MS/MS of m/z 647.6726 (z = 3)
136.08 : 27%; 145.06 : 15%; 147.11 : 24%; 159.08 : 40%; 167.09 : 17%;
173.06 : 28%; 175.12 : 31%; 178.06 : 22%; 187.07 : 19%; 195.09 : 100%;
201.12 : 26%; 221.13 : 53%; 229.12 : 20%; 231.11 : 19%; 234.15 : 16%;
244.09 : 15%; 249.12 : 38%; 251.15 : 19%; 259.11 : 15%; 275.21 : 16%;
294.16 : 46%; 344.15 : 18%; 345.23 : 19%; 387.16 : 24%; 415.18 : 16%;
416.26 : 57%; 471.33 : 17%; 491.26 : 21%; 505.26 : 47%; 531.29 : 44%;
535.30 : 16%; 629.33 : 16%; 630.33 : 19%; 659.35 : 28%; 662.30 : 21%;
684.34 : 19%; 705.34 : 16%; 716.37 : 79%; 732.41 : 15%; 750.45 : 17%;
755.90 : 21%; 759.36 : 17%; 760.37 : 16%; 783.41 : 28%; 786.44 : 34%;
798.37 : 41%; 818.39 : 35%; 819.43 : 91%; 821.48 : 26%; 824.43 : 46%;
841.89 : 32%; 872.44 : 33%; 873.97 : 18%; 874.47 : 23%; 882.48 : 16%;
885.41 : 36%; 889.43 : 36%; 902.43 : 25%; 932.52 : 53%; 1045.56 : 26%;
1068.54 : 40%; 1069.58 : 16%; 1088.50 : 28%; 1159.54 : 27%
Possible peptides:
- GHVHAQELHLSNLTTGAR: 99%
Calculated monoisotopic mass: 1939.9977 Da
Error: -0.9 ppm
Intensity explained: 31%
Bond coverage: 9 of 17
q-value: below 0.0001
Protein: Uncharacterized protein (Esi_0207_0029, D7FQR1)
Protein positions: 145-162
Species: Ectocarpus siliculosus
Labelled peaks: y1 (175.12); y7 (732.41); y8 (819.43); y9 (932.52); y10 (1069.58); y10++ (535.30); y14++ (755.90); y15++ (824.43); y16++ (873.97); b2 (195.09); b3 (294.16); b7 (759.36); b8 (872.44); b9++ (505.26); a2 (167.09); y16++ isotope (874.47)

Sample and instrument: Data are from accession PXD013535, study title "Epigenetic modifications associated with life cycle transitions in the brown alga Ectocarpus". The material is from Ectocarpus siliculosus. Experimental condition: strain: Ec32; material: histones from isolated nuclei; extract: acid-extracted histones, SDS-PAGE gel band, protease digest. Enzymatic digestion was performed using trypsin. Acquisition details: instrument Q Exactive HF-X, fragmentation HCD.